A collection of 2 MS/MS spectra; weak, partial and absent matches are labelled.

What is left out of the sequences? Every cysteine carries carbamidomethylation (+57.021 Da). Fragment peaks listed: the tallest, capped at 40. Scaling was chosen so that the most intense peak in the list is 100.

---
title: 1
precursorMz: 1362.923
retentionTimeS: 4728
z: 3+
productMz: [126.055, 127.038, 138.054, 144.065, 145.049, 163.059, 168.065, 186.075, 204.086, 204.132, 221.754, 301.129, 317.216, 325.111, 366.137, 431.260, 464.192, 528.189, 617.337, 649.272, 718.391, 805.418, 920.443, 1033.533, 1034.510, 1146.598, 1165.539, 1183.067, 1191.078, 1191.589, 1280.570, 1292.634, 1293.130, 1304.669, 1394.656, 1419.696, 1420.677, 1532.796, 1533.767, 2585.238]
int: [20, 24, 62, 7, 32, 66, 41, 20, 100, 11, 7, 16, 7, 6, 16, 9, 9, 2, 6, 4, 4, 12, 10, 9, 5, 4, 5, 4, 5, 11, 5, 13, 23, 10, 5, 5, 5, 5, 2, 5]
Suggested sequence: YHYNASLLDGTLLDSTWNLGK plus an N-glycan near 1705 Da; its composition is open, taking the precursor as the M+1 isotope peak (90%)
What each peak is:
HexNAc fragment oxonium	138.05
HexNAc fragment oxonium	144.07
HexNAc-2H2O oxonium	168.07
HexNAc-H2O oxonium	186.08
HexNAc oxonium	204.09
y2+	204.13
b2+	301.13
y3+	317.22
HexHexNAc oxonium	366.14
y4+	431.26
b3+	464.19
Hex2HexNAc oxonium	528.19
y5+	617.34
b5+	649.27
y6+	718.39
y7+	805.42
y8+	920.44
y9+	1033.53
y10+	1146.60
Y0++	1191.08
Y0++ M+1	1191.59
Y1++	1292.63
Y1++ M+1	1293.13
y12+	1304.67
y13+	1419.70
y14+	1532.80

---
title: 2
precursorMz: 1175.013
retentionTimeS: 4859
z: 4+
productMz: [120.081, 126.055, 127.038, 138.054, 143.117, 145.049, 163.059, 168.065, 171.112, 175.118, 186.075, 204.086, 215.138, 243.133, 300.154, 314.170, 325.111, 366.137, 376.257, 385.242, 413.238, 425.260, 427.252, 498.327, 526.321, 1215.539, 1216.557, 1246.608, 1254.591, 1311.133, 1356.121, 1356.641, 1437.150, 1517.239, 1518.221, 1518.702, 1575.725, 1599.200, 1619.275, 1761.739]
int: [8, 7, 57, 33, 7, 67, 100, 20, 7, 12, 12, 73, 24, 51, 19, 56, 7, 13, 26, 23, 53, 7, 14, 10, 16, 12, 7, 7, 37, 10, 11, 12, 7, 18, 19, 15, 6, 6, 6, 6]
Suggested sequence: no reliable match

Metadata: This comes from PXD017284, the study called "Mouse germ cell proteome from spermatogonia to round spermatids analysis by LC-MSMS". Origin (species): Mus musculus. Proteomic profiling of mouse male germ cells isolated at nine sub-stages of spermatogenesis, from spermatogonia through meiosis to round spermatids. Each sample's peptides were split into five high-pH fractions and each fraction was analysed three times. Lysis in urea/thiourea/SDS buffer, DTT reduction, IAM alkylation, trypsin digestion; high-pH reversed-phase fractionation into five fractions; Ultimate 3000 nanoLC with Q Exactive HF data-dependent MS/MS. Recorded for this sample: material: male germ cells; fraction: fraction 4. Proteolysis: trypsin. Data were collected with HCD fragmentation on Q Exactive HF.